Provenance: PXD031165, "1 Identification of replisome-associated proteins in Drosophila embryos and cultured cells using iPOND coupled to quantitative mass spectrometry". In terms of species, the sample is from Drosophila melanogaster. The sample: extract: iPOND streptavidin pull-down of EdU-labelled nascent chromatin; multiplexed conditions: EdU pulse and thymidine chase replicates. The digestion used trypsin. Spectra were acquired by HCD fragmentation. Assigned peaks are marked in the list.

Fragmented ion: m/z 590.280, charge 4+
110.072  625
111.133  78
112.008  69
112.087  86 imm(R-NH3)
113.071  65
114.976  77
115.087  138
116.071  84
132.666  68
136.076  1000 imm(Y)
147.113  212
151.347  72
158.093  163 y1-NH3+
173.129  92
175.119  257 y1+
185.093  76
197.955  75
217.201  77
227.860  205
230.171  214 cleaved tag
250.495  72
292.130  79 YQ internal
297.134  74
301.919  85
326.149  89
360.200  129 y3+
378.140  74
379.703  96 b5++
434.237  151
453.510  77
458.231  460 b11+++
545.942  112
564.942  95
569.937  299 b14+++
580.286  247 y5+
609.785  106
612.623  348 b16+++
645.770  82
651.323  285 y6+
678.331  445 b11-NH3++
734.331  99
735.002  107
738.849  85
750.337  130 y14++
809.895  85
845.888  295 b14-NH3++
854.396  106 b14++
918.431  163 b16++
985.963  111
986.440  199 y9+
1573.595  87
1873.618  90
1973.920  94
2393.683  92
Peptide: [+229.1629]-GERGETGQRGDYGDAGYQGR [90%]
Mods: a TMT 6/10/11-plex tag on the N-terminus
Formula: C93[13C]4H149N32[15N]O36
Calculated monoisotopic mass: 2357.0948 Da
Share of listed intensity explained: 56%
Backbone bonds with an ion: 8 of 19
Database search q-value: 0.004
Precursor neutral mass: 2357.091 Da